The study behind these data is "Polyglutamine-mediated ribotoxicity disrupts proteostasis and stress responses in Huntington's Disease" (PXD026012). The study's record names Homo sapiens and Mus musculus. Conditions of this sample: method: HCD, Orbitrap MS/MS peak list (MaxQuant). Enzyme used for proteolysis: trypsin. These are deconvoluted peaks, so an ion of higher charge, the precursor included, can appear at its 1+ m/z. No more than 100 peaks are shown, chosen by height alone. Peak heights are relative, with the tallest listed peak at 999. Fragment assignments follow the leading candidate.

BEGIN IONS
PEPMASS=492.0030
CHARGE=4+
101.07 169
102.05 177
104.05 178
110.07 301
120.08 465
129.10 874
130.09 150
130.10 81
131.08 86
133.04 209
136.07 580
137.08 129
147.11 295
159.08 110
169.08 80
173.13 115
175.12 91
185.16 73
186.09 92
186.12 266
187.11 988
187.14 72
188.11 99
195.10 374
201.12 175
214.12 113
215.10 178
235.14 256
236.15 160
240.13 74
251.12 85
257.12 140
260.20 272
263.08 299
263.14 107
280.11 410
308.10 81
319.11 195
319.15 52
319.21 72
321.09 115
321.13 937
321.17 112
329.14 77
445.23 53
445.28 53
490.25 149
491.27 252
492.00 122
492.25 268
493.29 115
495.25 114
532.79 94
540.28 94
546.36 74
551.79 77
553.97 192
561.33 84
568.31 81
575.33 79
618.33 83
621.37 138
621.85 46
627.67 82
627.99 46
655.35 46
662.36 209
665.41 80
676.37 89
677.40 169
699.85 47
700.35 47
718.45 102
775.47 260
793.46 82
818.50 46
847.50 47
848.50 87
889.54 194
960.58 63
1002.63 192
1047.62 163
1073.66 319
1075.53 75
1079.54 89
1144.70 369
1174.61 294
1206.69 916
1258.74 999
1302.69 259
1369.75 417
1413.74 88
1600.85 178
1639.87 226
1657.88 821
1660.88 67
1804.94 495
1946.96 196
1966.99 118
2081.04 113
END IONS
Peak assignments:
y1 +K: 147.11
y2 +L: 260.20
y5 +SVE: 575.33
y6 +S: 662.36
y9 +FEH: 1075.53
y10 +V: 1174.61
y11 +K: 1302.69
y14 +GLQ: 1600.85
y15 +G: 1657.88
y16 +F: 1804.94
b2 +C(cam)F: 308.10
y1-H2O: 129.10
y1-NH3: 130.09
y12-NH3: 1413.74
y15-H2O: 1639.87
a1: 133.04
a2: 280.11
p++++: 492.00
Q immonium: 101.07
E immonium: 102.05
H immonium: 110.07
F immonium: 120.08
y1-H2O isotope: 130.10
p++++ isotope: 492.25
Plausible peptides:
1. C(cam)FGGLQKVFEHSSVELK (very high, 99%)
PTMs: carbamidomethylation on C1
Elemental formula: C88H137N23O26S
Calculated monoisotopic mass: 1963.9826 Da
Mass error: +0.2 ppm
Share of listed intensity explained: 33%
Bonds covered: 10 of 16
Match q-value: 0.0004
Source protein: S-formylglutathione hydrolase (Esd, Q9R0P3)
Residues: 11-27
Organism: Mus musculus
Neutral mass: 1963.983 Da
Order not shown by the fragments: G4-Q6, F9-H11, S13-E15